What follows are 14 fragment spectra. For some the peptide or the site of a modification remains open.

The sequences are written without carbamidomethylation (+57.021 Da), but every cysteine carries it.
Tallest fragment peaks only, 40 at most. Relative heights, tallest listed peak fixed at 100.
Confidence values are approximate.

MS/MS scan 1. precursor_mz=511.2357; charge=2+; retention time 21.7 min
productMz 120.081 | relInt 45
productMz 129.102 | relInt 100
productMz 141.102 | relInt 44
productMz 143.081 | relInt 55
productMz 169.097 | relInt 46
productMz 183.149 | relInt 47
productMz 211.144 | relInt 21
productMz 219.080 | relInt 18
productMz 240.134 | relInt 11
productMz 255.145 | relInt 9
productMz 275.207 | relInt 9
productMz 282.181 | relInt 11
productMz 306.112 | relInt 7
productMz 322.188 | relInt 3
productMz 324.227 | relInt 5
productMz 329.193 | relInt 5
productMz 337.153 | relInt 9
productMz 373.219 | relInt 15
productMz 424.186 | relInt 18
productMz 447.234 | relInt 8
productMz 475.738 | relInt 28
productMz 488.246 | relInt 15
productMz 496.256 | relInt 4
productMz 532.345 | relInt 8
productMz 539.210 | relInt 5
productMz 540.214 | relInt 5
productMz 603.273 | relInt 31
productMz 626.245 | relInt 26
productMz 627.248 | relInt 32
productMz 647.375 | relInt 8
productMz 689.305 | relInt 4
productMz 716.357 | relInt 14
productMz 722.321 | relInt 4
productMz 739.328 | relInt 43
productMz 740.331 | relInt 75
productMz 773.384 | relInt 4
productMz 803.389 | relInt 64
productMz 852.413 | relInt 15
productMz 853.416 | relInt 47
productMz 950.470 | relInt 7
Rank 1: SMSIDDTPR, high
Bonds covered: 5 of 8 | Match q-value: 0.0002
Ions assigned: 803.39 = y7 | 603.27 = y5 | 219.08 = b2 | 373.22 = y3 | 488.25 = y4 | 716.36 = y6 | 255.15 = y2-NH3 | 306.11 = b3

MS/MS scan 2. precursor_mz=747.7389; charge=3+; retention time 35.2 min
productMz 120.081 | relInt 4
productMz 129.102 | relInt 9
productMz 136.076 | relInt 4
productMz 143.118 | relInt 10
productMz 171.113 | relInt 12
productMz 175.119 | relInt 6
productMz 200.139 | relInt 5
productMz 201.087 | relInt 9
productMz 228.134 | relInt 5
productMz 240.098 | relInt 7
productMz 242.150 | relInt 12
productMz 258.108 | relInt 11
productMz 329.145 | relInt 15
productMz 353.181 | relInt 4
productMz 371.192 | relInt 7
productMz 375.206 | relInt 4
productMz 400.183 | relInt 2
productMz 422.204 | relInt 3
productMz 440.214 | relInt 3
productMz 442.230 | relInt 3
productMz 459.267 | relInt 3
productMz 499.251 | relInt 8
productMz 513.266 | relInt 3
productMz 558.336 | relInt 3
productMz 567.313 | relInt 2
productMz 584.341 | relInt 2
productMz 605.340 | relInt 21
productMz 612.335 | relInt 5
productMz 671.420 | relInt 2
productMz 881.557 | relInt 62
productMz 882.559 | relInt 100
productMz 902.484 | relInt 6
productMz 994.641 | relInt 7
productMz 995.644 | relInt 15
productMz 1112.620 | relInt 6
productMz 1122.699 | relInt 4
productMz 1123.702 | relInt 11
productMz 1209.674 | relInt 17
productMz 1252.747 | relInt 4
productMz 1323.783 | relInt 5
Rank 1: EQISIGGLAYPPLPLHEGPPR, fairly high
Bonds covered: 6 of 20 | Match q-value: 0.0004
Ions assigned: 605.34 = y11++ | 1209.67 = y11 | 242.15 = internal-GLA | 258.11 = b2 | 371.19 = b3 | 240.10 = b2-H2O | 902.48 = y8 | 1112.62 = y10 | 175.12 = y1 | 228.13 = internal-IGG | 136.08 = imm. Y | 353.18 = b3-H2O | 558.34 = internal-PLPLH | 440.21 = b4-H2O

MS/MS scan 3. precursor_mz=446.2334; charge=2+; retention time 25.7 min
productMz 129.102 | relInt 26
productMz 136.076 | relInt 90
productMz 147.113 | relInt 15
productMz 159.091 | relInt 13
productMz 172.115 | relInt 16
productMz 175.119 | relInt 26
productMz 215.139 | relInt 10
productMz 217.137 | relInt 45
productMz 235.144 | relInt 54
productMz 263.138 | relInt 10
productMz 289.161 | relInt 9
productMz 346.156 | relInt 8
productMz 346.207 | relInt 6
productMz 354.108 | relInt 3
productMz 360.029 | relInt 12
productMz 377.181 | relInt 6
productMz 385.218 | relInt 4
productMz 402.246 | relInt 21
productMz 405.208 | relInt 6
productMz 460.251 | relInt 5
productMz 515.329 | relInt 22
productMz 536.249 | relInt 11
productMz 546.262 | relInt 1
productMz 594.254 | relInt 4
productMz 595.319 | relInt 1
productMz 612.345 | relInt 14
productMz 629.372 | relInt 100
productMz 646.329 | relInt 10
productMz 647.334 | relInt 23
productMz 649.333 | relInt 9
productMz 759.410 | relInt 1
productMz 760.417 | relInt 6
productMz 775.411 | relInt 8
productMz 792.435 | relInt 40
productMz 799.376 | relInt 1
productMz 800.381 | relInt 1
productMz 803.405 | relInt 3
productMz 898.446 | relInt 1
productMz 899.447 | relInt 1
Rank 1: ELLMETR, medium or MIWNAQK selected as M+1, very low
More than one peptide fits the precursor and some of the fragments.
Ions assigned, assuming the first: 175.12 = y1 | 536.25 = y4 | 215.14 = a2 | 649.33 = y5 | 405.21 = y3

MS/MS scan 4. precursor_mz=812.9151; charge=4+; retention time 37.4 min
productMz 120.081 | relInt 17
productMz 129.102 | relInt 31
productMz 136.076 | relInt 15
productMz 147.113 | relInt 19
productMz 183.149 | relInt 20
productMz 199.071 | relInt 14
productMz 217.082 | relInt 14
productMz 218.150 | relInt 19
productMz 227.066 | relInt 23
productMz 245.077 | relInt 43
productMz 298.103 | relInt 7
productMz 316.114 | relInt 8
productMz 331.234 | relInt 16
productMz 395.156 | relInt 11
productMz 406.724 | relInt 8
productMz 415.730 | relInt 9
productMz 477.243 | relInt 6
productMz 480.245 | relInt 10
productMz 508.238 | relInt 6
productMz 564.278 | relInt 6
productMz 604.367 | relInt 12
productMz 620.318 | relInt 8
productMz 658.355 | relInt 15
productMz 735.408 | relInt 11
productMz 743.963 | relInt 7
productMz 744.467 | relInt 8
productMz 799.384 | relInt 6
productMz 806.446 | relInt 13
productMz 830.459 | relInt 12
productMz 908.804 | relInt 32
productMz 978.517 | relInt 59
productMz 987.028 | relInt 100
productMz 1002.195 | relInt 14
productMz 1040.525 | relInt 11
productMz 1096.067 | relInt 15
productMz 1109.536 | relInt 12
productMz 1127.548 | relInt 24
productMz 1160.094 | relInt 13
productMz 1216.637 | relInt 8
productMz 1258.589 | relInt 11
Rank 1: EDAPIGPHLQSMPSEQIRNQLTAMSSVLAK, fairly high
Bonds covered: 13 of 29 | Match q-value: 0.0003
Ions assigned: 987.03 = y18++ | 978.52 = y27+++ | 245.08 = b2 | 129.10 = y1-H2O | 1127.55 = b11-H2O | 227.07 = b2-H2O | 147.11 = y1 | 218.15 = y2 | 331.23 = y3 | 658.36 = y18+++ | 1096.07 = y20++ | 217.08 = a2 | 1002.20 = y28+++ | 1160.09 = y21++ | 806.45 = y8 | 604.37 = y6 | 830.46 = y15++ | 735.41 = y7 | 1258.59 = b12-H2O | 395.16 = b4-H2O | 1216.64 = y22++ | 316.11 = b3 | 298.10 = b3-H2O | 564.28 = b11-H2O++ | 508.24 = b5-H2O

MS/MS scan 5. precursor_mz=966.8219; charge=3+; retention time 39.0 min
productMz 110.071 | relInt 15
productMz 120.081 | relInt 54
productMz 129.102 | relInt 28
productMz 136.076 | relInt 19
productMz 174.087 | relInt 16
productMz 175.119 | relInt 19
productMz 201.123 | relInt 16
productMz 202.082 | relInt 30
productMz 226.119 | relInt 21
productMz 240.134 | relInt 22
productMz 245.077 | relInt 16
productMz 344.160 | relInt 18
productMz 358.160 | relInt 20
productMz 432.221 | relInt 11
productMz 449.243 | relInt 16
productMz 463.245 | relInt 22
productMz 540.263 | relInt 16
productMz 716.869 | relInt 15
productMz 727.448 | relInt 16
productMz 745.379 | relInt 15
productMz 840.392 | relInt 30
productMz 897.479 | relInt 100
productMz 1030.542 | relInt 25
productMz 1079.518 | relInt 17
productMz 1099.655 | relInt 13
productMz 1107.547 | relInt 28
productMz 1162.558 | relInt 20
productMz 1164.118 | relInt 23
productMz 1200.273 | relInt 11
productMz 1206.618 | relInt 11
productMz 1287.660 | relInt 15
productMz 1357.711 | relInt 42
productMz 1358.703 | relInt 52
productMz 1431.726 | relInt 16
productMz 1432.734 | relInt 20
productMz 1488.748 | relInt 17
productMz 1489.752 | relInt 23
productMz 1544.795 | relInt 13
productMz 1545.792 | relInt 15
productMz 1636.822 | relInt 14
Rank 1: MPGTDAPGIPAALAFGPQVSDTLLDCRK, fairly high
Bonds covered: 7 of 27 | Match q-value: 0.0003
Ions assigned: 120.08 = imm. F | 840.39 = b9 | 129.10 = y1-H2O | 1107.55 = y9 | 1489.75 = y13 isotope | 240.13 = internal-PAA | 463.25 = y3 | 226.12 = internal-APG | 1432.73 = y12 isotope | 1079.52 = b12 | 1488.75 = y13 | 1431.73 = y12 | 1206.62 = y10

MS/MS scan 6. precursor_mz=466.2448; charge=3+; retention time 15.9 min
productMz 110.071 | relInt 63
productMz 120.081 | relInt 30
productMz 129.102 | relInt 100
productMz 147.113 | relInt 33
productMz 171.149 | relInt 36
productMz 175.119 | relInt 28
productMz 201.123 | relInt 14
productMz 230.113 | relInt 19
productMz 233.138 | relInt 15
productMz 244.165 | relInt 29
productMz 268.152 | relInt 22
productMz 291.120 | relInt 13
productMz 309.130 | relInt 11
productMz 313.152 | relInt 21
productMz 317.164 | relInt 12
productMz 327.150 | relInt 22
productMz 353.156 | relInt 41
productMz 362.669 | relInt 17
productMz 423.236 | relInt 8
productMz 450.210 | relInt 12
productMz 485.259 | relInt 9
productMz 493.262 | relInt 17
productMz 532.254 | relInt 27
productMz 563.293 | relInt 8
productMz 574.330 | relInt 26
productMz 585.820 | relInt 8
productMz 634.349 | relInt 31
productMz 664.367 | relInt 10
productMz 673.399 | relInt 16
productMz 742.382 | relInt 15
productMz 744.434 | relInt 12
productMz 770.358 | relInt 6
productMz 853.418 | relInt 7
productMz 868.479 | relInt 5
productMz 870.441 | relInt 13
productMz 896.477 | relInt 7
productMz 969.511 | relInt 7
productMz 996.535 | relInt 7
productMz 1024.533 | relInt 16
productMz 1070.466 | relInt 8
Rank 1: ARAGHCAVAINTR, fairly high
Bonds covered: 5 of 12 | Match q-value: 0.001
Ions assigned: 110.07 = imm. H | 175.12 = y1 | 574.33 = y5 | 327.15 = b6++ | 493.26 = b5 | 362.67 = b7++ | 673.40 = y6 | 744.43 = y7

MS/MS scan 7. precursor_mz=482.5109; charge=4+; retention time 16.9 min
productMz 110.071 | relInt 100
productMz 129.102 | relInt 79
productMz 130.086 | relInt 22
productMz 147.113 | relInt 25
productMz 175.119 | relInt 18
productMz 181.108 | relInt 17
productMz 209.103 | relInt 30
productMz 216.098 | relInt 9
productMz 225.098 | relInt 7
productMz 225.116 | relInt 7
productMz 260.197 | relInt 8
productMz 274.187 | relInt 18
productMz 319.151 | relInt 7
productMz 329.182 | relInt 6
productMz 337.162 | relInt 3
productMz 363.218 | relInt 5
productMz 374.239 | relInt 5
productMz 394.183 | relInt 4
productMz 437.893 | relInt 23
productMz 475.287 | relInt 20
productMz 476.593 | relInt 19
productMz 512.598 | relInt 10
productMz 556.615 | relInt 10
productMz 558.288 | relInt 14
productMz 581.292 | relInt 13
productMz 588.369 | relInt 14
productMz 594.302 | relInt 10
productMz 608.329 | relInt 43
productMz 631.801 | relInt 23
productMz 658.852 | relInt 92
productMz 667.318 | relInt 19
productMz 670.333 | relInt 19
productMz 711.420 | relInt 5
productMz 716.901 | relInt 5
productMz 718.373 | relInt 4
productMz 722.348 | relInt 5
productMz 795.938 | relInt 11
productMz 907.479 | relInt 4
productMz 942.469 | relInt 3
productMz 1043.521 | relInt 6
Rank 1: HAQGTVLHRDSHITNLK, high
Bonds covered: 12 of 16 | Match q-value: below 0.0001
Ions assigned: 110.07 = imm. H | 658.85 = y11-NH3++ | 129.10 = y1-H2O | 209.10 = b2 | 147.11 = y1 | 130.09 = y1-NH3 | 475.29 = y4 | 670.33 = b12++ | 181.11 = a2 | 588.37 = y5 | 558.29 = b10++ | 795.94 = y14++ | 594.30 = b6 | 556.62 = b15+++ | 216.10 = internal-TN | 260.20 = y2 | 225.10 = internal-SH | 319.15 = b3-H2O | 329.18 = internal-ITN | 716.90 = y12++ | 363.22 = y6++ | 374.24 = y3 | 394.18 = b4 | 337.16 = b3

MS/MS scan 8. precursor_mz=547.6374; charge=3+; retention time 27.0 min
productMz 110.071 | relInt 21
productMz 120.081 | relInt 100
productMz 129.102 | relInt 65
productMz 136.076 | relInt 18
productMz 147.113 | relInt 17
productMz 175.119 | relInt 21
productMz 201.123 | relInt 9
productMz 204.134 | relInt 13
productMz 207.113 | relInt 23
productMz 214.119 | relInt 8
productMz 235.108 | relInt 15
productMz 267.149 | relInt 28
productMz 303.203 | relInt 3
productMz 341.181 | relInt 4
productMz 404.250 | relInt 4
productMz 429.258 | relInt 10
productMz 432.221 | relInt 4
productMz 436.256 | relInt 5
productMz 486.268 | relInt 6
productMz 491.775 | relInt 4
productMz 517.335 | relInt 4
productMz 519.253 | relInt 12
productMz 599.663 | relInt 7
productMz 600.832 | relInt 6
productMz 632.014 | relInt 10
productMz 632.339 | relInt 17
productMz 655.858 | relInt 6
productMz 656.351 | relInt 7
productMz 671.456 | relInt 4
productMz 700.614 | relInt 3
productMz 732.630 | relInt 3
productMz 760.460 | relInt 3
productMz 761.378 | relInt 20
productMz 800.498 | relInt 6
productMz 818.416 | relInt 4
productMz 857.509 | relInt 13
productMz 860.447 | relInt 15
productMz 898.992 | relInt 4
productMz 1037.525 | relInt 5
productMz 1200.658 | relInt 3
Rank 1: AAAVQADDVEVLKVGR, fairly high
Bonds covered: 5 of 15 | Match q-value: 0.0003
Ions assigned: 175.12 = y1 | 214.12 = b3 | 656.35 = y12-NH3++ | 800.50 = y7 | 600.83 = y11++ | 671.46 = y6 | 1200.66 = y11

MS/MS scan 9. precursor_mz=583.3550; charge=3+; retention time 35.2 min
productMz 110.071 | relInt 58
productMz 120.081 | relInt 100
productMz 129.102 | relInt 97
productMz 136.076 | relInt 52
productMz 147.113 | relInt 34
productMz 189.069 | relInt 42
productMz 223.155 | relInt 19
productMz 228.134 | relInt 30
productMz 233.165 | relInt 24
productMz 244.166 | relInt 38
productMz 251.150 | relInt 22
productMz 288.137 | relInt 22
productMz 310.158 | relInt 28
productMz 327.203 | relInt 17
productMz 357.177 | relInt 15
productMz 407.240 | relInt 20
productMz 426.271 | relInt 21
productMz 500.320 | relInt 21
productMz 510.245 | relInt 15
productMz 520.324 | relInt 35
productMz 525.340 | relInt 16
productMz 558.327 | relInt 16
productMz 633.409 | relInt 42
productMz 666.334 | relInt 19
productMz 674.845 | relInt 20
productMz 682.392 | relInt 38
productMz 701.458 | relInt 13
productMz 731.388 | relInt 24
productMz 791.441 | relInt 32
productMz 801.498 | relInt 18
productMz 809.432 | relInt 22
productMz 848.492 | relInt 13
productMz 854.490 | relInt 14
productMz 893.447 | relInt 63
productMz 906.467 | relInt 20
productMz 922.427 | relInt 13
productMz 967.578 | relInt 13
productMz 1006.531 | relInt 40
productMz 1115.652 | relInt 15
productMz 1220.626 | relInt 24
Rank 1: HLGVILPAVM(ox)LALKEK, high
Bonds covered: 8 of 15 | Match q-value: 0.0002
Ions assigned: 129.10 = y1-H2O | 110.07 = imm. H | 633.41 = b6 | 520.32 = b5 | 147.11 = y1 | 251.15 = b2 | 407.24 = b4 | 223.16 = a2 | 801.50 = b8 | 558.33 = y10++ | 1115.65 = y10 | 848.49 = y7 | 701.46 = y6

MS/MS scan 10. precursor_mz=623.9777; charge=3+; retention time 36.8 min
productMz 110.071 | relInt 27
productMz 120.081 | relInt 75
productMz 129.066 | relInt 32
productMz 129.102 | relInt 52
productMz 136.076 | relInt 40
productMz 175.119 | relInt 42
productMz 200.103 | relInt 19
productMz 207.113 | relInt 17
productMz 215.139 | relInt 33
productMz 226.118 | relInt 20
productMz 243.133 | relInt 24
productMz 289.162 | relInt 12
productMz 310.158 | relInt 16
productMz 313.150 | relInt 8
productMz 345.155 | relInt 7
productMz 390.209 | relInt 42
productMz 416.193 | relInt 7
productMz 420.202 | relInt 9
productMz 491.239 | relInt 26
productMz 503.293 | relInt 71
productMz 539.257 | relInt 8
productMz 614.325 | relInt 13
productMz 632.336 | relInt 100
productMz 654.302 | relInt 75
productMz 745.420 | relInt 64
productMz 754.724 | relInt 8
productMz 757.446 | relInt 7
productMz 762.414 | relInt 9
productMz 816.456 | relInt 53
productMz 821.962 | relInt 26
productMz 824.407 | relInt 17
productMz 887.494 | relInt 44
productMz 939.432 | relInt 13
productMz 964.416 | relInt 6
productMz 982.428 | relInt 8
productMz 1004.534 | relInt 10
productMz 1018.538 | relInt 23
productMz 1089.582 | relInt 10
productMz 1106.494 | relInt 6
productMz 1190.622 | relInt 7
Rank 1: GLPQSTISFDGIYANMR, fairly high
Bonds covered: 6 of 16 | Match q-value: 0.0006
Ions assigned: 654.30 = y5 | 120.08 = imm. F | 175.12 = y1 | 136.08 = imm. Y | 491.24 = y4 | 824.41 = y7 | 939.43 = y8 | 420.20 = y3 | 313.15 = internal-PQS
Likely co-fragmented peptide: GAASFGTSTAMAALELTNR, 3+, precursor 623.64. Ions: 129.07 = b2 | 200.10 = b3 | 289.16 = y2 | 390.21 = y3 | 503.29 = y4 | 632.34 = y5 | 745.42 = y6 | 816.46 = y7 | 887.49 = y8 | 982.43 = b11 | 1018.54 = y9 | 1190.62 = y11

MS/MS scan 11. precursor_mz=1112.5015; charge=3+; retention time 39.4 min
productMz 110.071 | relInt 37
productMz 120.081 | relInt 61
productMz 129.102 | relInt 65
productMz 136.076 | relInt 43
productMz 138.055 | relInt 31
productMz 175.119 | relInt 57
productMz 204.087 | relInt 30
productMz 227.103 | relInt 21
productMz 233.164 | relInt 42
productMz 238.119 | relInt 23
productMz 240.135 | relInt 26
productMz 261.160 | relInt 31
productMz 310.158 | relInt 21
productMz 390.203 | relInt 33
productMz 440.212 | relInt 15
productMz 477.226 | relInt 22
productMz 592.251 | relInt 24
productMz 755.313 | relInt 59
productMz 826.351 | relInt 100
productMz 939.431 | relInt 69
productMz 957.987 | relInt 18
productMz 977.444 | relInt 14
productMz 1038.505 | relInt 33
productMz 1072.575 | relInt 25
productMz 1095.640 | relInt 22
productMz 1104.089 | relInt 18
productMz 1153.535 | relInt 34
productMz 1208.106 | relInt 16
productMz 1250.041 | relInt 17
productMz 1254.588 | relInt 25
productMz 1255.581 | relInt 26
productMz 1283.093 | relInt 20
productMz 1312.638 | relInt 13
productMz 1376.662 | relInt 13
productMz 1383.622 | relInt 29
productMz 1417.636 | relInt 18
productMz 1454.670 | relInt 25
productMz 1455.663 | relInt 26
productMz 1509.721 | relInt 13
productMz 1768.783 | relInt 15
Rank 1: LFELGPDGGDHETDGDLLAETDVLAYDCAAR, fairly high
Bonds covered: 14 of 30 | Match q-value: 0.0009
Ions assigned: 826.35 = y7 | 939.43 = y8 | 120.08 = imm. F | 755.31 = y6 | 175.12 = y1 | 136.08 = imm. Y | 233.16 = a2 | 110.07 = imm. H | 1153.54 = y10 | 390.20 = b3 | 1038.51 = y9 | 261.16 = b2 | 1383.62 = y12 | 1255.58 = b24++ | 1455.66 = y13 isotope | 1254.59 = y11 | 1454.67 = y13 | 592.25 = y5 | 477.23 = y4 | 1768.78 = b17

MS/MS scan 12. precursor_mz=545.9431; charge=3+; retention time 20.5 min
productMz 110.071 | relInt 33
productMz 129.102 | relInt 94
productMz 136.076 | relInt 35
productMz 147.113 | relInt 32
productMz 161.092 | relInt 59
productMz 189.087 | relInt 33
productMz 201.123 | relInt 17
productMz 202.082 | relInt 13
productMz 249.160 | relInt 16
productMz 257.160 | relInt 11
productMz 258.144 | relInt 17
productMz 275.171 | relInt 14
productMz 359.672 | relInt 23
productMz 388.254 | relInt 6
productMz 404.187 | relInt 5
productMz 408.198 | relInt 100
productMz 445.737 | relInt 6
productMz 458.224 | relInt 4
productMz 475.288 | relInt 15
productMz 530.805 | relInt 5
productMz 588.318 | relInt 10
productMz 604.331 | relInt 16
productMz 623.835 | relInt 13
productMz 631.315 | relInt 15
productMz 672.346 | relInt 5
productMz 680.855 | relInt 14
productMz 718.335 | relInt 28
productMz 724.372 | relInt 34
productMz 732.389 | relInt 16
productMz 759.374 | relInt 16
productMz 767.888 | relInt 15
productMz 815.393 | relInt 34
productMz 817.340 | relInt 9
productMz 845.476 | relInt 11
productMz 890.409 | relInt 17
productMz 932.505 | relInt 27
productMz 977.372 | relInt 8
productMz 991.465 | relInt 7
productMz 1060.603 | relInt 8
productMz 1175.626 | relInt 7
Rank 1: TSSNADKSLQESLQK, high
Bonds covered: 14 of 14 | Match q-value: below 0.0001
Ions assigned: 129.10 = y1-H2O | 161.09 = a2 | 724.37 = y13++ | 189.09 = b2 | 147.11 = y1 | 932.51 = y8 | 201.12 = internal-SL | 258.14 = y2-NH3 | 732.39 = y6 | 604.33 = y5 | 759.37 = y14-NH3++ | 767.89 = y14++ | 475.29 = y4 | 275.17 = y2 | 680.86 = y12++ | 202.08 = internal-SN | 623.84 = y11++ | 845.48 = y7 | 257.16 = y2-H2O | 588.32 = y10++ | 1060.60 = y9 | 1175.63 = y10 | 388.25 = y3 | 672.35 = y12-NH3++ | 530.81 = y9++ | 458.22 = internal-SLQE

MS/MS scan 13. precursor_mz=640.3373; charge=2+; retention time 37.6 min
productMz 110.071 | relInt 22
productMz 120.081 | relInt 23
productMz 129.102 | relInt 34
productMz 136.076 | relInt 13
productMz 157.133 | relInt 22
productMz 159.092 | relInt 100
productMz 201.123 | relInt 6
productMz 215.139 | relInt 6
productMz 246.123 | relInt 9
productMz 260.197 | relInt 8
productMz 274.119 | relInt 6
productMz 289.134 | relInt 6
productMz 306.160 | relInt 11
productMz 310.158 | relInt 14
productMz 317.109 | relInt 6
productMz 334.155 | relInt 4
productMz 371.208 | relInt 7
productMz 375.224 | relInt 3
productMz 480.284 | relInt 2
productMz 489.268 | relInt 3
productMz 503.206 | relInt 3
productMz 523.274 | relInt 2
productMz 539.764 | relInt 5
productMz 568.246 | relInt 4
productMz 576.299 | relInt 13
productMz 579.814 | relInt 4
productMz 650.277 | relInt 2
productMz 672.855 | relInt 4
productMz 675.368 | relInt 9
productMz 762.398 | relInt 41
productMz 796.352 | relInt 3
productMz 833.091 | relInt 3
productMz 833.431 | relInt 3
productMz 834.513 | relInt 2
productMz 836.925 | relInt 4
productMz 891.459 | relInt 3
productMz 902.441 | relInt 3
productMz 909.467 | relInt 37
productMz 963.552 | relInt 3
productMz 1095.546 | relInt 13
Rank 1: ALWFSVSNDLK, high
Bonds covered: 8 of 10 | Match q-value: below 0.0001
Ions assigned: 159.09 = imm. W | 762.40 = y7 | 909.47 = y8 | 129.10 = y1-H2O | 120.08 = imm. F | 157.13 = a2 | 576.30 = y5 | 1095.55 = y9 | 306.16 = internal-WF-CO | 675.37 = y6 | 260.20 = y2 | 371.21 = b3 | 317.11 = internal-SND | 539.76 = y9-NH3++ | 334.16 = internal-WF | 375.22 = y3 | 489.27 = y4 | 891.46 = y8-H2O

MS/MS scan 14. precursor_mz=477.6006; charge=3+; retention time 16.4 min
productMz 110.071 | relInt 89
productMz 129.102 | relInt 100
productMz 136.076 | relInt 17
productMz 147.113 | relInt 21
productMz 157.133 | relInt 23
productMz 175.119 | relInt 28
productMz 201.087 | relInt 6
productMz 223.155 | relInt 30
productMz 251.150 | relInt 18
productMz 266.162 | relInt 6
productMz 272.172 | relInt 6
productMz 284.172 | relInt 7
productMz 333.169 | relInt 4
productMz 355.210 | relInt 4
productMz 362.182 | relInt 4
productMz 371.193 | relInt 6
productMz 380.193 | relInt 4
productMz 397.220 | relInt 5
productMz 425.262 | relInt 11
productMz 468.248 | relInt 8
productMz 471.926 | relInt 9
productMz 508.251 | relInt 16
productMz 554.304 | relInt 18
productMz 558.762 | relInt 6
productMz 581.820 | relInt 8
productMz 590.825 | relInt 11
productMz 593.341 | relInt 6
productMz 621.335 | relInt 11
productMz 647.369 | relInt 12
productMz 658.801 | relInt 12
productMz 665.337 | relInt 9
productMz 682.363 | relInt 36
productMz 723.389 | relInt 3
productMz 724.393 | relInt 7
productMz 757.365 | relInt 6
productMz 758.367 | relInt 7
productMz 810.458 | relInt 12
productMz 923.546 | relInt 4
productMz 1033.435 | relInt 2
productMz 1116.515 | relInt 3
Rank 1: HIEQLKQEHIR, high
Bonds covered: 9 of 10 | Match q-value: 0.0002
Ions assigned: 110.07 = imm. H | 682.36 = y5 | 223.16 = a2 | 175.12 = y1 | 251.15 = b2 | 554.30 = y4 | 508.25 = b4 | 810.46 = y6 | 647.37 = y10++ | 590.83 = y9++ | 425.26 = y3 | 621.34 = b5 | 471.93 = precursor-NH3+++ | 665.34 = y5-NH3 | 581.82 = y9-H2O++ | 593.34 = a5 | 371.19 = internal-IEQ | 397.22 = y6-NH3++ | 333.17 = y5-NH3++ | 923.55 = y7 | 380.19 = b3 | 362.18 = b3-H2O

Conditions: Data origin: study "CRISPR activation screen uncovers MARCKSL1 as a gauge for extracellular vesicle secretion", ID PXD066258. The sample originates from Homo sapiens. The study asks how cells balance plasma membrane budding and late endosome fusion in extracellular vesicle release, following up a CRISPRa screen that identified MARCKSL1 as a regulator of CD63 surface display. These runs are gel bands from TurboID proximity biotinylation pull-downs used to find MARCKSL1 interaction partners in human cells. TurboID streptavidin pull-down gel bands; reduction, alkylation, in-gel trypsin digestion. The sample was digested using trypsin. The experiment used HCD for fragmentation.